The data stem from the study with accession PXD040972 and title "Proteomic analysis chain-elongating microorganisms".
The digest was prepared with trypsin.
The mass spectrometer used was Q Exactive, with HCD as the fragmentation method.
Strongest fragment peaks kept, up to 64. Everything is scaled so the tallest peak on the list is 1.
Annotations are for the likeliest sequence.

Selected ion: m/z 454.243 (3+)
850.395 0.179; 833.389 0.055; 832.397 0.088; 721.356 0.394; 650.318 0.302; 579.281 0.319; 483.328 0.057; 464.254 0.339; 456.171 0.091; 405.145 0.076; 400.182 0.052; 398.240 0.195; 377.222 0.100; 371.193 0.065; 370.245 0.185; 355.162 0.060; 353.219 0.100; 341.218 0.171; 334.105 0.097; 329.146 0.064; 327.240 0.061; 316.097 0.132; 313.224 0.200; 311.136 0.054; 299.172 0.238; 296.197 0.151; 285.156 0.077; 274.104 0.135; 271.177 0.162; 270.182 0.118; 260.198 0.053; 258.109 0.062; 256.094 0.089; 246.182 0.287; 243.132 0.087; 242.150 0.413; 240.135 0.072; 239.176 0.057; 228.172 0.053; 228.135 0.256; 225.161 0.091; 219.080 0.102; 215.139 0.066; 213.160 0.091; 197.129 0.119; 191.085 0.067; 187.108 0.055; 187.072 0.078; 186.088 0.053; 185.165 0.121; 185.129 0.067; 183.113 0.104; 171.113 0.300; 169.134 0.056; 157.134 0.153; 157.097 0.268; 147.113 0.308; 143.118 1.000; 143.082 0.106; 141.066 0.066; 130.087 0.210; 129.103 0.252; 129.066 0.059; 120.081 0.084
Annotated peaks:
- y1 +K, 147.113
- y2 +V, 246.182
- y3 +M, 377.222
- y4 +S, 464.254
- y5 +D, 579.281
- y6 +A, 650.318
- y7 +A, 721.356
- y8 +E, 850.395
- b2 +GL, 171.113
- b3 +V, 270.182
- b5 +GA, 398.240
- y1-H2O, 129.103
- y1-NH3, 130.087
- y2-H2O, 228.172
- a2, 143.118
- a5, 370.245
- internal GA, 129.066
- internal AA, 143.082
- internal VG, 157.097
- internal AI-CO, 157.134
- internal AI, 185.129
- internal LV-CO, 185.165
- internal AD, 187.072
- internal SM-CO, 191.085
- internal LV, 213.160
- internal IE-CO, 215.139
- internal SM, 219.080
- internal VGA, 228.135
- internal GAI, 242.150
- internal IE, 243.132
- internal ADS-H2O, 256.094
- internal AAD, 258.109
- internal ADS, 274.104
- internal DSM-H2O, 316.097
- internal DSM, 334.105
- internal LVGA, 341.218
- internal GAIE, 371.193
- internal ADSM, 405.145
Putative IDs: {"GLVGAIEAADSMVK": "high, 99%"}
Modified residues: none
Molecular formula: C58H101N15O20S
Theoretical neutral mass: 1359.7068 Da
Matched intensity: 76%
Backbone bonds with an ion: 11 of 13
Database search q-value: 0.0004
Measured neutral mass: 1359.707 Da
Order taken from the database: G1-L2, G4-A5